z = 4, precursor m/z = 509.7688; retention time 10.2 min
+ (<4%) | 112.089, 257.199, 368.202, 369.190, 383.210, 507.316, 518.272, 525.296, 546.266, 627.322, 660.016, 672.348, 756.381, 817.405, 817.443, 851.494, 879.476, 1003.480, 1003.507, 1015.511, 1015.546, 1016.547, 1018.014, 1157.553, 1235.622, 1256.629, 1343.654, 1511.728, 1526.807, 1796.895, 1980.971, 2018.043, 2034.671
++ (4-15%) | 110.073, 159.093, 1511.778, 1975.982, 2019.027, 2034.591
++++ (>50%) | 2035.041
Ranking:
1. RPDRPASVHWFRNRGQG (probable, 90%)
Modifications: none
Monoisotopic mass: 2035.0361 Da
Error: +4.9 ppm
Protein: Lymphocyte activation gene 3 protein (LAG3, P18627)
Precursor neutral mass: 2035.046 Da
Residues the ladder does not order: P2-D3, P5-A6, W10-G17
Assignments:
mz,ion
110.073,Imm-H
112.089,Imm-R-NH3
159.093,Imm-W
369.190,b3
525.296,b4
627.322,y16^3
672.348,y11^2
756.381,y13^2
817.405,y7-NH3
851.494,a8
879.476,b8
1003.480,y8-NH3
1016.547,b9
1157.553,y9
1256.629,y10
1343.654,y11
1511.778,y13

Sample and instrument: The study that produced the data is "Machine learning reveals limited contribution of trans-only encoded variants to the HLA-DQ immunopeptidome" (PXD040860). Sampled organism(s): Homo sapiens. The sample: run type: fraction series; strain: IHW09100; material: HLA-homozygous B lymphoblastoid cells; medium: RPMI with 15% fetal bovine serum and sodium pyruvate; extract: HLA-DQ-bound peptides (SPVL3 antibody affinity eluate); fraction: RP-HPLC fraction 18. The peptides went into the measurement without being digested by a protease. The instrument in this experiment was TripleTOF 5600.